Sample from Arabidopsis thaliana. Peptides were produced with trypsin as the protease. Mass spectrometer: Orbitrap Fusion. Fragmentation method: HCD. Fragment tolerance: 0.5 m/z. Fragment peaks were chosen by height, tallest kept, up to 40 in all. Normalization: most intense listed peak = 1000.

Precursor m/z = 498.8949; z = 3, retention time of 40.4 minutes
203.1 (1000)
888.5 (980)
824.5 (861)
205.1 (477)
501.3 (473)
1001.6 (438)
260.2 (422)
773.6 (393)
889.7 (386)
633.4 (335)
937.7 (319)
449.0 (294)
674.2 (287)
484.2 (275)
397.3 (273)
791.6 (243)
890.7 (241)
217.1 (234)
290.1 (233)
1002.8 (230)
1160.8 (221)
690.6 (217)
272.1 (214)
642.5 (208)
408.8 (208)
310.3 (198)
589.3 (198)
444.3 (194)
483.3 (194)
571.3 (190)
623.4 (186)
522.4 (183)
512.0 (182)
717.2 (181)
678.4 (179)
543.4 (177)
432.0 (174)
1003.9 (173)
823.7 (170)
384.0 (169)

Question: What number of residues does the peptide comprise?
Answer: Residue count: 13.

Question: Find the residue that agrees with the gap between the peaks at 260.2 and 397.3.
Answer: The gap is 137.1, which matches histidine (H), residue mass 137.1.

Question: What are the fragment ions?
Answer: y2 260.2, y3 397.3, y6 773.6, y7 888.5, y8 1001.6, y8^2 501.3, y12^2 674.2, b2 205.1, b6-18 589.3, y8 isotope 1002.8

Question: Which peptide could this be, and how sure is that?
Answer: FGMGTLDDM(+15.99)NHLK
Match confidence: 0.99

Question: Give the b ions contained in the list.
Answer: b2.

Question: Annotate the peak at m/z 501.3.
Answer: m/z 501.3 = y8^2; the last 8 residues (LDDMNHLK), charge 2+.